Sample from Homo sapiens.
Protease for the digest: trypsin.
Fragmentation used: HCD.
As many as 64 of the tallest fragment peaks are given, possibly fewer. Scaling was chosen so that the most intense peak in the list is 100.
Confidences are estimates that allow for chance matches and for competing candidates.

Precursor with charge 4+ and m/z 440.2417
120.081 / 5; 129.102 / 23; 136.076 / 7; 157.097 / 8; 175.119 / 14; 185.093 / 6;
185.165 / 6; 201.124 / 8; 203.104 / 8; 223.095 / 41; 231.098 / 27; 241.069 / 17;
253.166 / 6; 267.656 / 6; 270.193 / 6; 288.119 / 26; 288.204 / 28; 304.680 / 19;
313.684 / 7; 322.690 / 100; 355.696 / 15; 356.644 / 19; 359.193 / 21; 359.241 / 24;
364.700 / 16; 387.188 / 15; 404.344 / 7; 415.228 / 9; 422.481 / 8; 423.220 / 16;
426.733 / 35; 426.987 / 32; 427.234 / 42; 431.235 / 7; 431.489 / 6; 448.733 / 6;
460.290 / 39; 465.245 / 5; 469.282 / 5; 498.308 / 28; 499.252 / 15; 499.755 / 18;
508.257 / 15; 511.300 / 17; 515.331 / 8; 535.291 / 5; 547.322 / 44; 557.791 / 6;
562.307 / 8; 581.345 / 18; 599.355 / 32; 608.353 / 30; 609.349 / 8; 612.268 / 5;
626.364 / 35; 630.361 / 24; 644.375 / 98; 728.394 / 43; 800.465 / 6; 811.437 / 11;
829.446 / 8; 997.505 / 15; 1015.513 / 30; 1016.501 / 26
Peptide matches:
#1 IRLDTETEGVPSTAIR 99%
Modified residues: none | Monoisotopic mass: 1756.9319 Da | Mass error: +3.3 ppm | Share of listed intensity explained: 64% | Measured neutral mass: 1756.938 Da
Peak identities:
129.102  int GV-CO
157.097  int GV
175.119  y1
185.093  int PS
203.104  int TE-CO
231.098  int TE
253.166  b2-NH3
270.193  b2
288.119  int TEG
288.204  y2
313.684  y6-H2O^2
322.690  y6^2
355.696  b6-H2O^2
359.241  y3
364.700  b6^2
387.188  int TEGV
415.228  b7^2
460.290  y4
498.308  b4
499.252  b9-H2O^2
499.755  b9-H2O^2 13C
508.257  b9^2
547.322  y5
557.791  b10^2
581.345  b5-H2O
599.355  b5
626.364  y6-H2O
644.375  y6
728.394  b6
800.465  y8
811.437  b7-H2O
829.446  b7
997.505  b9-H2O
1015.513  b9